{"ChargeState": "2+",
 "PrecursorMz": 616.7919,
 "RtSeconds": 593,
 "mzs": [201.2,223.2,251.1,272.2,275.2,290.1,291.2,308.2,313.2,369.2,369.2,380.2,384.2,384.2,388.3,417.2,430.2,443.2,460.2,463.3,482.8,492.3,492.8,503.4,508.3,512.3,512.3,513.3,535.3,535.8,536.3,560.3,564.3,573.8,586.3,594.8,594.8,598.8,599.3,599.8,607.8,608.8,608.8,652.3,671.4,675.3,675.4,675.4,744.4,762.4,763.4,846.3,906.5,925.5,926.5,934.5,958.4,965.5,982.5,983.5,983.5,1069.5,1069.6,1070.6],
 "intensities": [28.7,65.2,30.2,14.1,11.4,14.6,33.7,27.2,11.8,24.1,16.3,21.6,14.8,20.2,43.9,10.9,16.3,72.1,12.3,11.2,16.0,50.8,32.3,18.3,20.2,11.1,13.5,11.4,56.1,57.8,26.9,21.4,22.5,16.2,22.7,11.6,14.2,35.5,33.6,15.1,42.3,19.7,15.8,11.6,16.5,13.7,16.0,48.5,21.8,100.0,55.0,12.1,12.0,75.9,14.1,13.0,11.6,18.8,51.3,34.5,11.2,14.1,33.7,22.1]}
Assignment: YSGYSGDDIKK
How sure: almost certain, 99%
Modified residues: none; Precursor mass error: -2.3 ppm; Explained intensity: 52%; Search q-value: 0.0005; Protein's organism: Saccharomyces cerevisiae; Precursor neutral mass: 1231.569 Da; Specificity: one end was not made by the enzyme; Stretches of unproven order: G6-D7
Fragment annotation:
y2	275.2
y3	388.3
y4	503.4
y6	675.4
y7	762.4
y8	925.5
y8^2+	463.3
y9	982.5
y10	1069.6
y10^2+	535.3
b2	251.1
b3	308.2
b9	958.4
y7-H2O	744.4
y9-NH3	965.5
b3-H2O	290.1
a2	223.2
a4	443.2
p-H2O^2+	607.8
y7 isotope	763.4
y8 isotope	926.5
y9 isotope	983.5
y10 isotope	1070.6

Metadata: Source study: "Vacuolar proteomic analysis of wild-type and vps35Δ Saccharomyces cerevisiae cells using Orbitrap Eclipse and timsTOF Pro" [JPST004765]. Sampled organism(s): Saccharomyces cerevisiae. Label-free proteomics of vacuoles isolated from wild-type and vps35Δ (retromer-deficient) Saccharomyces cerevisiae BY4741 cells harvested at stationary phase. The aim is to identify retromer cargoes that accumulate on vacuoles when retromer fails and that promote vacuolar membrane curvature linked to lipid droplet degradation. The protein sample was treated with trypsin for digestion. Fragment tolerance: 0.5 m/z.